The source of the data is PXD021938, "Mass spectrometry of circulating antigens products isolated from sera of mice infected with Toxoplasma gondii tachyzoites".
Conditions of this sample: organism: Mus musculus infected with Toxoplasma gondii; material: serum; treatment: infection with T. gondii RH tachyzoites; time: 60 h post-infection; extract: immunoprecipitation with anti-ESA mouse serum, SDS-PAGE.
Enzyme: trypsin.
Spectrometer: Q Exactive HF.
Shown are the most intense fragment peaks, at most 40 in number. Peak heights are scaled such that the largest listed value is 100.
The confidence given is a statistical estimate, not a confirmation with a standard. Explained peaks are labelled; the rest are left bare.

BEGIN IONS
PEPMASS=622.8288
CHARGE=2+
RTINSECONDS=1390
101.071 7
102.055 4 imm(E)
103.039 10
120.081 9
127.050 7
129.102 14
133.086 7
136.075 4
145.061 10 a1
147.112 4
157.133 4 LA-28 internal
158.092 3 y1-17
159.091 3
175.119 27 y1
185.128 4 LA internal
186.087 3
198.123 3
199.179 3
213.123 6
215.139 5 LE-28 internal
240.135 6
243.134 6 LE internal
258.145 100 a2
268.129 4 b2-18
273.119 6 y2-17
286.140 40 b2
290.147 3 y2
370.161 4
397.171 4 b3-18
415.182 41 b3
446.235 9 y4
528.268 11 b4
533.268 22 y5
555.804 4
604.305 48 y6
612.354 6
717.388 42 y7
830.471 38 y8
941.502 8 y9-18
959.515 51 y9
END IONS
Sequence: D(cam)LELLASGVDR
Confidence in the match: 45%
Other contenders: (cam)-DLELLASGVDR, 25%; anything else, 30%
The peaks do not settle the modification site.